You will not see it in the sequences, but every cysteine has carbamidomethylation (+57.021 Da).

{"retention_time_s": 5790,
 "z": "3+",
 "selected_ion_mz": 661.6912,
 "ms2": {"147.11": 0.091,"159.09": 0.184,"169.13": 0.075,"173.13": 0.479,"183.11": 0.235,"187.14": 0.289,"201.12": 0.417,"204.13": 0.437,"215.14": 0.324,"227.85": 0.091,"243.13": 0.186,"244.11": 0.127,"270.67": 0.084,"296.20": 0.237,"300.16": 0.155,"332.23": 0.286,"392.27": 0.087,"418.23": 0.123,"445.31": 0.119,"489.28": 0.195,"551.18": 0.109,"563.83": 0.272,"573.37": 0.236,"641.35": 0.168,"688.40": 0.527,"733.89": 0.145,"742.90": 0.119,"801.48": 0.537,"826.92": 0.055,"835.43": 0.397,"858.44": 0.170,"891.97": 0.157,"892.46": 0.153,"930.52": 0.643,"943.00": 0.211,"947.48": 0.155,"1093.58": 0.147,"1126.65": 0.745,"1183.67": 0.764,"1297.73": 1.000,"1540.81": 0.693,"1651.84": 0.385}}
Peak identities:
  1297.73 y12
  1183.67 y11
  1126.65 y10
  1540.81 y14
  930.52 y8
  801.48 y7
  688.40 y6
  173.13 a2
  204.13 y2
  201.12 b2
  835.43 y15 2+
  1651.84 b15
  215.14 internal TI
  187.14 internal TI-CO
  332.23 y3
  563.83 y10 2+
  296.20 b3-H2O
  573.37 y5
  183.11 b2-H2O
  243.13 internal IE
  159.09 imm W
  891.97 y16 2+
  300.16 internal IEG
  733.89 y13-NH3 2+
  244.11 internal GW
  445.31 y4
  147.11 y1
  826.92 y15-NH3 2+
Sequence: VTIEGWNGPVEIDQIKGK, 99%
Elemental formula: C89H143N23O28; Calculated monoisotopic mass: 1982.0473 Da; Cleavages seen: 14 of 17; Order not fixed by the main ion series: V1-T2, G5-W6, P9-V10

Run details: The analysed material came from Salmonella enterica subsp. enterica serovar Typhimurium str. 14028S. The proteins underwent trypsin digestion. Acquisition instrument: Q Exactive.